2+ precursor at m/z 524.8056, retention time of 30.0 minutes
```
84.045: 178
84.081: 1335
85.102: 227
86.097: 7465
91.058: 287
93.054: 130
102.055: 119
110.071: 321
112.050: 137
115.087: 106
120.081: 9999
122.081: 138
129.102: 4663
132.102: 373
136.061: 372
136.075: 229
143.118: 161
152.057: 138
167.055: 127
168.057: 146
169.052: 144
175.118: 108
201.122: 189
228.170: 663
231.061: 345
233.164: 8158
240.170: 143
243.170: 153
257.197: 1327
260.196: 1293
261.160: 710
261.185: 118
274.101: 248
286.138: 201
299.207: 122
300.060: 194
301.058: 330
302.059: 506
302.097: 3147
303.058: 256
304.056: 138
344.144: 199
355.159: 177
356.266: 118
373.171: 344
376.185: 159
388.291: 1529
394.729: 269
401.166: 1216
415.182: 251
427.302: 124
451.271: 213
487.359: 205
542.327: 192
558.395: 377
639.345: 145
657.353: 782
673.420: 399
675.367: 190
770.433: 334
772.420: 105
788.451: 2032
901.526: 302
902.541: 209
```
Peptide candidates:
#1 FIDDAVKKL: 99%
Modified residues: none; Precursor error: +0.2 ppm; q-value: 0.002; Organism: Homo sapiens; Neutral mass: 1047.597 Da; Order taken from the database: none
Marked peaks:
84.081 imm(K-NH3)
86.097 imm(L/I)
120.081 imm(F)
132.102 y1
228.170 internal VK
231.061 internal DD
233.164 a2
243.170 y2-NH3
257.197 internal KK
260.196 y2
261.160 b2
286.138 internal DAV
299.207 internal AVK
302.097 internal DDA
344.144 internal IDD
356.266 internal VKK
376.185 b3
388.291 y3
394.729 y7++
401.166 internal DDAV
415.182 internal IDDA
427.302 internal AVKK
451.271 y8++
487.359 y4
558.395 y5
673.420 y6
770.433 y7-H2O
788.451 y7
901.526 y8

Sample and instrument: The sample was obtained from Homo sapiens. Experimental condition: material: kidney tumour tissue; clinical group: renal cell carcinoma; extract: HLA class I immunopeptides (W6/32 immunoprecipitation); fraction: 2. No digest: the peptides were measured without adding a protease. Note that the instrument was Q Exactive HF.